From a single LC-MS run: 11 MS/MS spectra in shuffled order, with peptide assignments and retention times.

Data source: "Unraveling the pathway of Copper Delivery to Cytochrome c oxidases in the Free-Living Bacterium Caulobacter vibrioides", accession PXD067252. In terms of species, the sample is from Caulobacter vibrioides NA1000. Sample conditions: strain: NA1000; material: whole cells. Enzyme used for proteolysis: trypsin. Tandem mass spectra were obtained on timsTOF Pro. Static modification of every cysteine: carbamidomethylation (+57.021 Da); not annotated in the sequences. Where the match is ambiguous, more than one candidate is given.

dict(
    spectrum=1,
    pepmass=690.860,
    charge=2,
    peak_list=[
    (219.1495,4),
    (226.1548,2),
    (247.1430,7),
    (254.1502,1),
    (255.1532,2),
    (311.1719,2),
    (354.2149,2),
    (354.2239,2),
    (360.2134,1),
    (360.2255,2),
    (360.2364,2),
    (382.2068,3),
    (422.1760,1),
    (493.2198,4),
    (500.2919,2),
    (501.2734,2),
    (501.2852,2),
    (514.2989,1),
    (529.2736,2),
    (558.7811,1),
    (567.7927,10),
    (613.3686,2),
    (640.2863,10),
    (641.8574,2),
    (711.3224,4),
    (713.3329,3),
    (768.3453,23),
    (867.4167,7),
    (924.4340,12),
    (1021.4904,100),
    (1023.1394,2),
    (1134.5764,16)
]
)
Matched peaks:
  422.1760 y3
  493.2198 y4
  640.2863 y5
  711.3224 y6
  768.3453 y7
  867.4167 y8
  924.4340 y9
  1021.4904 y10
  1134.5764 y11
  567.7927 y11(2+)
  247.1430 b2
  360.2255 b3
  514.2989 b5
  613.3686 b6
  558.7811 y11-18(2+)
  219.1495 a2
  254.1502 internal-PGV
  311.1719 internal-PGVG
  382.2068 internal-PGVGA
  529.2736 internal-PGVGAF
Candidate: VFLPGVGAFASCR
Assignment confidence: very high, 99%
Eluted at 40.9 min

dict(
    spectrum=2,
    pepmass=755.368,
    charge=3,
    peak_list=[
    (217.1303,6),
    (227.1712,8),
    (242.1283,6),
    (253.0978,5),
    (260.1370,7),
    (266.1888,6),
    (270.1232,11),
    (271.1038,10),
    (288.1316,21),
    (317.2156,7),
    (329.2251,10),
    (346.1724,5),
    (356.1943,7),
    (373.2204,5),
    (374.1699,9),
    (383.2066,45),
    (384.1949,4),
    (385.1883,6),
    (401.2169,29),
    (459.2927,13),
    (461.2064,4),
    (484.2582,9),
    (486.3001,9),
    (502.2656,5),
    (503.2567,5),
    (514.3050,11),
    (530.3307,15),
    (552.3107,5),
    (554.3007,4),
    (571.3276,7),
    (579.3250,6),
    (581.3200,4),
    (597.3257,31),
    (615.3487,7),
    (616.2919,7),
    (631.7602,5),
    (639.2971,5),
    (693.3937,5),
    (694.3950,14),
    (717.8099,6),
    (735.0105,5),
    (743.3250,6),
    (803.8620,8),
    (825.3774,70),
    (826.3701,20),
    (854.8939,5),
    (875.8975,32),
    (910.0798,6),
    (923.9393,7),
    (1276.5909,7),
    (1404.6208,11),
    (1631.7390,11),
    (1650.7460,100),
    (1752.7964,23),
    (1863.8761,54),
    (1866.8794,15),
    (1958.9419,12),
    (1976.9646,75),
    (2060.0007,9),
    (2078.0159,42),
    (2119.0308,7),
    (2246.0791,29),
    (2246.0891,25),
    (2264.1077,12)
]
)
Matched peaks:
  317.2156 y3
  459.2927 y5
  530.3307 y6
  693.3937 y7
  1276.5909 y12
  825.3774 y15(2+)
  875.8975 y16(2+)
  1863.8761 y17
  1976.9646 y18
  2078.0159 y19
  288.1316 b2
  401.2169 b3
  514.3050 b4
  615.3487 b5
  1631.7390 y15-18
  923.9393 y17-17(2+)
  1958.9419 y18-18
  2060.0007 y19-18
  270.1232 b2-18
  383.2066 b3-18
  694.3950 b6-18
  260.1370 a2
  373.2204 a3
  374.1699 internal-PFE
  461.2064 internal-PFES
Candidate: WTILTPFESEDDHYAAAVAK
Assignment confidence: very high, 99%
Eluted at 42.8 min

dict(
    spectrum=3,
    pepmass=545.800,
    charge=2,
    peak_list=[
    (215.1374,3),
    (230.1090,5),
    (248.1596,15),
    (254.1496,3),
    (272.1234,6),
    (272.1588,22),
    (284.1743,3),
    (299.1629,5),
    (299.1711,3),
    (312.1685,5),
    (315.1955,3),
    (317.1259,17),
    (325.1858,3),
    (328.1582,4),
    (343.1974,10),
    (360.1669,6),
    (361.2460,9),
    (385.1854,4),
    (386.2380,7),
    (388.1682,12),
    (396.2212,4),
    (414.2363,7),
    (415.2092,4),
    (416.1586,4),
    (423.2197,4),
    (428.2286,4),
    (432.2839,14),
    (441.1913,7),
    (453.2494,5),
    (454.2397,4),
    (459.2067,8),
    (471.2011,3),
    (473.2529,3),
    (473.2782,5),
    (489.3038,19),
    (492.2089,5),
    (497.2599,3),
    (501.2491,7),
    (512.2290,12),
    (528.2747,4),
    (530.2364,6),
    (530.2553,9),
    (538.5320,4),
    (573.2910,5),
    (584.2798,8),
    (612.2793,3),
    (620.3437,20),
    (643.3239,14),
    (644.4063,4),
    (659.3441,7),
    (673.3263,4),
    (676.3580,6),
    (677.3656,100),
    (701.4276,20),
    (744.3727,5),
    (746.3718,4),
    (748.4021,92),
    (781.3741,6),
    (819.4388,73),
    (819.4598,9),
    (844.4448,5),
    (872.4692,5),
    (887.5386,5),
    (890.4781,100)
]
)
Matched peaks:
  248.1596 y2
  361.2460 y3
  432.2839 y4
  489.3038 y5
  620.3437 y6
  677.3656 y7
  748.4021 y8
  819.4388 y9
  890.4781 y10
  272.1588 b3
  343.1974 b4
  414.2363 b5
  872.4692 y10-18
  254.1496 b3-18
  325.1858 b4-18
  396.2212 b5-18
  453.2494 b6-18
  386.2380 a5
  215.1374 internal-IT
  317.1259 internal-AGMG
Candidate: SLAAAGMGAITK
Assignment confidence: very high, 99%
Eluted at 30.1 min

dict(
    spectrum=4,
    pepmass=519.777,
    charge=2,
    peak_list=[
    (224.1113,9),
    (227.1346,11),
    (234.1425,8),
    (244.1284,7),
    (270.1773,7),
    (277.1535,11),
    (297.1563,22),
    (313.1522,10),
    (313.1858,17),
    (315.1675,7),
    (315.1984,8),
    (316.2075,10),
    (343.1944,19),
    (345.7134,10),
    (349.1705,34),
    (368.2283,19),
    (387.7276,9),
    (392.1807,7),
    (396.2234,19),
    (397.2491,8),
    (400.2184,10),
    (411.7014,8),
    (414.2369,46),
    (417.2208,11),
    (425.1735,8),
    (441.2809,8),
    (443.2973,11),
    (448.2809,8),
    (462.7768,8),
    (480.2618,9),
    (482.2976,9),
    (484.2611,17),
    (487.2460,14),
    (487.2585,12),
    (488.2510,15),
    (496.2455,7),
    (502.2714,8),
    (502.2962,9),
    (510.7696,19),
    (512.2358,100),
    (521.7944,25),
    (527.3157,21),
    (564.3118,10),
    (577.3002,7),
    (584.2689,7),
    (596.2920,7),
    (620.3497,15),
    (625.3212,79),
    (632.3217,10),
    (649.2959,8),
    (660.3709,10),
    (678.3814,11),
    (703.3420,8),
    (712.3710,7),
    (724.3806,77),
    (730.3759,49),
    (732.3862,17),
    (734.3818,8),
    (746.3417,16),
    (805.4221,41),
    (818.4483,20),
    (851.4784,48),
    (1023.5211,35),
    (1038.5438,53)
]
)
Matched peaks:
  234.1425 y2
  349.1705 y3
  512.2358 y4
  625.3212 y5
  724.3806 y6
  484.2611 y8(2+)
  315.1675 b3
  414.2369 b4
  527.3157 b5
  805.4221 b7
  297.1563 b3-18
  396.2234 b4-18
  510.7696 parent-18(2+)
  1038.5438 parent
  244.1284 internal-DK
  277.1535 internal-IY
  392.1807 internal-IYD
Candidate: ADKVIYDSK
Assignment confidence: very high, 99%
Eluted at 15.3 min

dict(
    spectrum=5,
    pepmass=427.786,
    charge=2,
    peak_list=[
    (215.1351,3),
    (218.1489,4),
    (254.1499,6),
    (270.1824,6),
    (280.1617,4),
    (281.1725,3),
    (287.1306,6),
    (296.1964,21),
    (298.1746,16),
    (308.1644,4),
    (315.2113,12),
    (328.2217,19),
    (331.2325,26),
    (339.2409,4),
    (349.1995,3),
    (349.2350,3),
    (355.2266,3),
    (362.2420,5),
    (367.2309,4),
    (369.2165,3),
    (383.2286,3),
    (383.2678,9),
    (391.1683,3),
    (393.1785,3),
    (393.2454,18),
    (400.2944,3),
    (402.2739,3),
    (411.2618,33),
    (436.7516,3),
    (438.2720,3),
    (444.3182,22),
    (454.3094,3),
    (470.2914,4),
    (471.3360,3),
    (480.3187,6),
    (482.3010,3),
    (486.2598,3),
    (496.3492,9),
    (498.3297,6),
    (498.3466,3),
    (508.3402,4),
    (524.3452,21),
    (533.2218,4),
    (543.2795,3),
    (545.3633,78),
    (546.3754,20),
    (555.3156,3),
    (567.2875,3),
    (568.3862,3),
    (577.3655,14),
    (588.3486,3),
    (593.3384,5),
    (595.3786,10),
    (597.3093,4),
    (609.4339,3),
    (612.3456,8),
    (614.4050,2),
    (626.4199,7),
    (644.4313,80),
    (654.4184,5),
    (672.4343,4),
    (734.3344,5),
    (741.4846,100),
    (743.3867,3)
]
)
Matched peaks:
  218.1489 y2
  331.2325 y3
  444.3182 y4
  545.3633 y5
  644.4313 y6
  741.4846 y7
  411.2618 b4
  524.3452 b5
  626.4199 y6-18
  362.2420 y7-18(2+)
  393.2454 b4-18
  496.3492 a5
  298.1746 internal-PVT
  328.2217 internal-TLL
  595.3786 internal-PVTLLA
Candidate: LPVTLLAK
Assignment confidence: high, 90%
Eluted at 35.8 min

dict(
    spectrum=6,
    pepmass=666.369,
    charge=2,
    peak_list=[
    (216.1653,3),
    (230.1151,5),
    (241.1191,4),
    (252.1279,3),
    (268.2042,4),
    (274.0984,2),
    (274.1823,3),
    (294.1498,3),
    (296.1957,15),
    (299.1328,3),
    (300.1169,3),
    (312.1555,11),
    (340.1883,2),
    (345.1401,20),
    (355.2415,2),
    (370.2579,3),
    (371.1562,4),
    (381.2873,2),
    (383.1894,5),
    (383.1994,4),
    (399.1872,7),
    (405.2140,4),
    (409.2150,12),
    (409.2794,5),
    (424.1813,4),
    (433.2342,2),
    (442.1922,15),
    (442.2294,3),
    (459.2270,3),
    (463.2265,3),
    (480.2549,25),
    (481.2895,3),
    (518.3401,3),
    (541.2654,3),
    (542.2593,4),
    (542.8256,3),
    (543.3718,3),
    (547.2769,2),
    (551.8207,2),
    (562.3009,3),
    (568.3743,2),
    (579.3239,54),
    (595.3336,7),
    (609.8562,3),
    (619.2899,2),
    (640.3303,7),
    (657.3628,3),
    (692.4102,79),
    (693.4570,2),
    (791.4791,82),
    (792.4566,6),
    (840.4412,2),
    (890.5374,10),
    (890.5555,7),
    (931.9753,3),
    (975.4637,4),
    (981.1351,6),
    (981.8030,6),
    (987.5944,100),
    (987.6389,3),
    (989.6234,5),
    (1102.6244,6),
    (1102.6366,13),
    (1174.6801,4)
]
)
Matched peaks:
  409.2150 y3
  480.2549 y4
  579.3239 y5
  692.4102 y6
  791.4791 y7
  890.5374 y8
  987.5944 y9
  1102.6244 y10
  551.8207 y10(2+)
  230.1151 b3
  345.1401 b4
  442.1922 b5
  541.2654 b6
  640.3303 b7
  463.2265 y4-17
  562.3009 y5-17
  424.1813 b5-18
  657.3628 parent-18(2+)
  296.1957 internal-PVV
  312.1555 internal-DPV
  383.1894 internal-ADPV
  405.2140 internal-VAYA
  409.2794 internal-PVVI
Candidate: SAADPVVIVAYAR
Assignment confidence: very high, 99%
Eluted at 37.3 min

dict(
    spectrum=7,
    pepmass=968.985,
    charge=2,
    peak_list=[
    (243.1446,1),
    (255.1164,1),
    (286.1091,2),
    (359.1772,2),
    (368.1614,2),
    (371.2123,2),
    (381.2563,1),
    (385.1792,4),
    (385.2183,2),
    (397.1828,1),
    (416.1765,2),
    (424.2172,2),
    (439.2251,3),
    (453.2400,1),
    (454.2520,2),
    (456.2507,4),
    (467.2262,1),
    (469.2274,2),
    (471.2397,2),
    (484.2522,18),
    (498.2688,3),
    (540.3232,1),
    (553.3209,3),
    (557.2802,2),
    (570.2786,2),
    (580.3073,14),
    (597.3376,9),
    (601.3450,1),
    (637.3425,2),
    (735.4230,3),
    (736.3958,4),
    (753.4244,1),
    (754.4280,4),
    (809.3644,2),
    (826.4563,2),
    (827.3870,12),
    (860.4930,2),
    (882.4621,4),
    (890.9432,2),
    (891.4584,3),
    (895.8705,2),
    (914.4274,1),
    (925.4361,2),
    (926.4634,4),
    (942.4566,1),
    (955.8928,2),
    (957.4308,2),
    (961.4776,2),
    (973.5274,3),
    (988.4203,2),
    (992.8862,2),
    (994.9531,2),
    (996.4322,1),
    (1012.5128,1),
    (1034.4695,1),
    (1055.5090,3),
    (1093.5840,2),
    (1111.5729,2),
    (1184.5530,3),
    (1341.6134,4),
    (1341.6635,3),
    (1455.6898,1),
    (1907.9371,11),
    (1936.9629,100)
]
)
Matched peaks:
  385.2183 y3
  827.3870 y7
  926.4634 y8
  1055.5090 y9
  1184.5530 y10
  890.9432 y17(2+)
  385.1792 b5
  484.2522 b6
  597.3376 b7
  753.4244 b9
  882.4621 b10
  809.3644 y7-18
  368.1614 b5-17
  467.2262 b6-17
  580.3073 b7-17
  637.3425 b8-17
  735.4230 b9-18
  736.3958 b9-17
  1936.9629 parent
Candidate: VGGGNVIGVEEVPESETHK
Assignment confidence: very high, 99%
Eluted at 28.7 min

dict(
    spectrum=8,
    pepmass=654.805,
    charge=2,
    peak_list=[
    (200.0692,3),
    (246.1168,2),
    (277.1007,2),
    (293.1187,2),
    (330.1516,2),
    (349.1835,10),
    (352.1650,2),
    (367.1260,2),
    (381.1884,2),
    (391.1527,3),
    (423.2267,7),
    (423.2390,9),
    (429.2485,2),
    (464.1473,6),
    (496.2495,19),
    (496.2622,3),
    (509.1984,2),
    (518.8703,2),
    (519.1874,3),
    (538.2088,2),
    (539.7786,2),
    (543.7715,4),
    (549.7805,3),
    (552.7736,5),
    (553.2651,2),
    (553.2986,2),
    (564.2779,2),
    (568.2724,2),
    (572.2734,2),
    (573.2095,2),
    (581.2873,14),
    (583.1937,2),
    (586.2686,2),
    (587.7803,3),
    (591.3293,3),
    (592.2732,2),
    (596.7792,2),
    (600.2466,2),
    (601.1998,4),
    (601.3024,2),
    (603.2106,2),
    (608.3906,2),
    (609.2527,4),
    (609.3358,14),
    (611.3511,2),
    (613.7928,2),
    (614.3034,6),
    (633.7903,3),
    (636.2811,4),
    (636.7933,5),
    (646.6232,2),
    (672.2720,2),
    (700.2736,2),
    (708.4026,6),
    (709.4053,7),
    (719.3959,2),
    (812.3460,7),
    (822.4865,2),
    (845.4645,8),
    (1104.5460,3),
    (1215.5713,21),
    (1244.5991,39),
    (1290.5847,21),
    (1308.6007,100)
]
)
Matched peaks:
  349.1835 y3
  496.2495 y4
  609.3358 y5
  708.4026 y6
  845.4645 y7
  423.2390 y7(2+)
  1104.5460 y10
  552.7736 y10(2+)
  581.2873 y11(2+)
  464.1473 b5
  601.1998 b6
  700.2736 b7
  591.3293 y5-18
  543.7715 y10-18(2+)
  572.2734 y11-18(2+)
  583.1937 b6-18
  573.2095 a6
  1308.6007 parent
  352.1650 internal-DHV
Candidate: M[+15.9949]GSGDHVIFSSR
Assignment confidence: very high, 99%
Eluted at 21.8 min

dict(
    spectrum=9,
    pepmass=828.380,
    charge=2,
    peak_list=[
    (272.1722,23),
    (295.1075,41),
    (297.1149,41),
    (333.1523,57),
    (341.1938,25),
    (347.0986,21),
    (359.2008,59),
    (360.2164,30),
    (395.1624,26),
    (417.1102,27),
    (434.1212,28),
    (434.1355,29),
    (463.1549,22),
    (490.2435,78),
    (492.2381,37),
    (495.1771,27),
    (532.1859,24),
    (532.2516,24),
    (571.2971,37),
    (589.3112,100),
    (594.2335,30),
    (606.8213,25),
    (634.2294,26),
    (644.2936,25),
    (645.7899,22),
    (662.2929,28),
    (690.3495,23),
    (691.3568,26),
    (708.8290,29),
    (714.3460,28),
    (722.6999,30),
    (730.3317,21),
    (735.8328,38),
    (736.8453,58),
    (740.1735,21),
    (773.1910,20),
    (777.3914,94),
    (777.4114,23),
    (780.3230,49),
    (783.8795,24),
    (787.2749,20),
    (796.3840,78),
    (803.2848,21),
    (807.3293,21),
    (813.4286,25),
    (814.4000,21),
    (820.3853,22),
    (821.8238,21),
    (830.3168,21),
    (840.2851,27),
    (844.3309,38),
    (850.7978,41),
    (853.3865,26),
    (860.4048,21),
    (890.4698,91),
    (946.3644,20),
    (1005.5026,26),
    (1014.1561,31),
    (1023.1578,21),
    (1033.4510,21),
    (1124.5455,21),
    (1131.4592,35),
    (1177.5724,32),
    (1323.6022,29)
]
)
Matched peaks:
  272.1722 y2
  359.2008 y3
  490.2435 y4
  589.3112 y5
  690.3495 y6
  777.3914 y7
  890.4698 y8
  1005.5026 y9
  1323.6022 y12
  662.2929 y12(2+)
  735.8328 y13(2+)
  333.1523 b3
  594.2335 b5
  341.1938 y3-18
  571.2971 y5-18
  634.2294 b6-17
  796.3840 parent-64(2+)
  434.1355 internal-M[+15.9949]NGD
Candidate: NAFM[+15.9949]NGDISTVMSPR
Assignment confidence: very high, 99%
Eluted at 34.7 min

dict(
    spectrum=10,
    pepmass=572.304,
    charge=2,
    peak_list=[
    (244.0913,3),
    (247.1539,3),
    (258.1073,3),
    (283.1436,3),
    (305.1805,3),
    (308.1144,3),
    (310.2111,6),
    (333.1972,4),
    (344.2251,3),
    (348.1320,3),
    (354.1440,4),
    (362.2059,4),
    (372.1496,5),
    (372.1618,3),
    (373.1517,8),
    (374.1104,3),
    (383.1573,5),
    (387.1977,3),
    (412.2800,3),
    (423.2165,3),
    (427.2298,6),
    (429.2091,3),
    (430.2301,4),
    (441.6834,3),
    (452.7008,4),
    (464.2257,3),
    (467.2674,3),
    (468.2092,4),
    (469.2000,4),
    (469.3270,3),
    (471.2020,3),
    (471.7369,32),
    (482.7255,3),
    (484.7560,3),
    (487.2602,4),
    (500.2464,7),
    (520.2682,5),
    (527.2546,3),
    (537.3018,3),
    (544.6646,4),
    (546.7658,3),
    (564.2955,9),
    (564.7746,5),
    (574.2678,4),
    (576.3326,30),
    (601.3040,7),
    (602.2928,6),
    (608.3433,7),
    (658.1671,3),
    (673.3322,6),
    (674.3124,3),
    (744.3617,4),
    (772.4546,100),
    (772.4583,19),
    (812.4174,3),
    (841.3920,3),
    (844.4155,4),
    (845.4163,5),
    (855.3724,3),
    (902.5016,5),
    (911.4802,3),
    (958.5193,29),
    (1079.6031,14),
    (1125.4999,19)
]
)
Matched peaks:
  305.1805 y3
  362.2059 y4
  576.3326 y6
  772.4546 y8
  958.5193 y10
  372.1496 b4
  469.2000 b5
  354.1440 b4-18
  258.1073 internal-AGE
  310.2111 internal-PVL
Candidate: NAGEPVLTGSAK
Assignment confidence: very high, 99%
Eluted at 21.1 min

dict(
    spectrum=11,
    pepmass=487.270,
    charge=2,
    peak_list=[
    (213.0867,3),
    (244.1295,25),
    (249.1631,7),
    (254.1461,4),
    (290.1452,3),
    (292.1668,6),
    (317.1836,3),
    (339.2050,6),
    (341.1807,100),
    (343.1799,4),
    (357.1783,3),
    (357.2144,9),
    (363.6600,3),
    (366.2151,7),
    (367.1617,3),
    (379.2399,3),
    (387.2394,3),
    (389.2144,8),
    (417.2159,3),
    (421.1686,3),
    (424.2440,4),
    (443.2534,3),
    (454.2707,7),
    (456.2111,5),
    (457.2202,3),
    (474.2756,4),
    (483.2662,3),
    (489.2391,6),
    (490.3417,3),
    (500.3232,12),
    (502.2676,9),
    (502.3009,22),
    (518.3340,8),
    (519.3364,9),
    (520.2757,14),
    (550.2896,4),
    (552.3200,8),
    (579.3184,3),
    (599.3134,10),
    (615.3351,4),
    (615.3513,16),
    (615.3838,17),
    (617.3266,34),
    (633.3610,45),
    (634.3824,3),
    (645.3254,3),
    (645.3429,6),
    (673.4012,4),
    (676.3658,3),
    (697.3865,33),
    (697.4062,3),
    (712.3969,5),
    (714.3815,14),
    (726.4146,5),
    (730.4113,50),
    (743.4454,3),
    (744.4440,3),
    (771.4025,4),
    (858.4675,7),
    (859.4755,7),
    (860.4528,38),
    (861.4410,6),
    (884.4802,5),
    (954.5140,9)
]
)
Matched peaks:
  244.1295 y3
  341.1807 y4
  456.2111 y5
  697.3865 y7
  860.4528 y8
  518.3340 b4
  633.3610 b5
  317.1836 b5(2+)
  730.4113 b6
  884.4802 b8
  387.2394 b3-18
  500.3232 b4-18
  615.3513 b5-18
  712.3969 b6-18
  249.1631 a2
  490.3417 a4
  213.0867 internal-DP
  292.1668 internal-YK
  357.2144 internal-KLD
  367.1617 internal-DPPG
  520.2757 internal-YKLD
Candidate: IYKLDPPGA
Assignment confidence: very high, 99%
Eluted at 29.8 min